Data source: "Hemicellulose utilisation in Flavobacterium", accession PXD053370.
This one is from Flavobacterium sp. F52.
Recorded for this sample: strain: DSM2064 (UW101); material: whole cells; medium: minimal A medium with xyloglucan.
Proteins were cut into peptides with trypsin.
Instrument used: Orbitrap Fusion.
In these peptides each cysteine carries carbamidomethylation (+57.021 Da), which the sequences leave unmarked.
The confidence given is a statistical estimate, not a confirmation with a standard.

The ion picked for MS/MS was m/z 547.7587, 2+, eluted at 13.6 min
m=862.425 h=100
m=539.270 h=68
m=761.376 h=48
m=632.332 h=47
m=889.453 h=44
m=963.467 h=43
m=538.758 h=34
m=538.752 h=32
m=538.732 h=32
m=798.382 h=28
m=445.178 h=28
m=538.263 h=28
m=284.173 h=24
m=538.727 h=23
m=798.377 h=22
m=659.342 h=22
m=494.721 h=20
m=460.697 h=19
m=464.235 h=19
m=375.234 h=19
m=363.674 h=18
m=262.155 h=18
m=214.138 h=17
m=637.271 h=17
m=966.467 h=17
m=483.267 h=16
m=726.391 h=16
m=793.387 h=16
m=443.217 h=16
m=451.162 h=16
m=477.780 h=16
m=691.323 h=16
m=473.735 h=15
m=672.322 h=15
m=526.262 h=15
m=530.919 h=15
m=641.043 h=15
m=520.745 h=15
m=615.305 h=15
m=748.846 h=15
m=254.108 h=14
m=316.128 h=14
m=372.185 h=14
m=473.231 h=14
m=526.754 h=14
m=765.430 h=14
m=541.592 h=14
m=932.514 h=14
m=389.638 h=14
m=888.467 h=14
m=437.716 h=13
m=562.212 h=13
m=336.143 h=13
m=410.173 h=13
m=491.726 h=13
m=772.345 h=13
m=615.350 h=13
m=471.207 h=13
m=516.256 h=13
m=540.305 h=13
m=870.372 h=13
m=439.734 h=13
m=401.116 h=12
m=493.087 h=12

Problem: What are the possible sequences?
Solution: MTTEEQISR
Estimated probability: 0.99
Other candidates: none found

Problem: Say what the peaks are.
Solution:
862.425 → y7
761.376 → y6
632.332 → y5
963.467 → y8
538.758 → parent-H2O^2
445.178 → b4-H2O
375.234 → y3
262.155 → y2
473.735 → y8-NH3^2
615.305 → y5-NH3
316.128 → b3-H2O
372.185 → y6-H2O^2
473.231 → y8-H2O^2

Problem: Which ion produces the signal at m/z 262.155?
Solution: m/z 262.155 is y2: the last 2 residues (SR), charge 1+.